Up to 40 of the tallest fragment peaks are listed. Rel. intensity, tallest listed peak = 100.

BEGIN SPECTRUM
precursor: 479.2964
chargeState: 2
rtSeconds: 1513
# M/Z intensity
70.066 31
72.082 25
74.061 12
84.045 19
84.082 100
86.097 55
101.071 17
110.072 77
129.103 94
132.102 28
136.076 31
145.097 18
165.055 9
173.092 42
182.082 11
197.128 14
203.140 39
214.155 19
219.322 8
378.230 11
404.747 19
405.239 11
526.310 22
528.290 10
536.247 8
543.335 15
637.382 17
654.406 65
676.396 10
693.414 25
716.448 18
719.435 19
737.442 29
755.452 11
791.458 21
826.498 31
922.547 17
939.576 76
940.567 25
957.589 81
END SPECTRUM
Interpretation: QLQRKTAL 0.98
Elemental formula: C41H76N14O12; Calculated monoisotopic mass: 956.5767 Da; Intensity explained: 51%; Backbone bonds with an ion: 5 of 7; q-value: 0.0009; Protein's organism: Homo sapiens; Measured neutral mass: 956.578 Da; Order taken from the database: Q1-L2, Q3-R4
Assigned peaks:
- 132.102: y1
- 203.140: y2
- 716.448: y6
- 526.310: b4
- 654.406: b5
- 755.452: b6
- 378.230: b6++
- 826.498: b7
- 637.382: b5-NH3
- 737.442: b6-H2O
- 404.747: b7-H2O++
- 405.239: b7-NH3++
- 101.071: a1
- 214.155: a2
- 957.589: precursor
- 74.061: Imm-T
- 84.045: Imm-Q-NH3
- 84.082: Imm-K-NH3
- 86.097: Imm-L/I

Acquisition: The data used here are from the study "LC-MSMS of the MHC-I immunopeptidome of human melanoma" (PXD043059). Sample origin: Homo sapiens. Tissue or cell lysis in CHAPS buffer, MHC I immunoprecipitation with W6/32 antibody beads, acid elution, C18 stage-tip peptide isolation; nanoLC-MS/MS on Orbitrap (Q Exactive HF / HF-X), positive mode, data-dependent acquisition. Recorded for this sample: extract: MHC class I immunoprecipitated peptides. Protease treatment was omitted before the peptides were measured.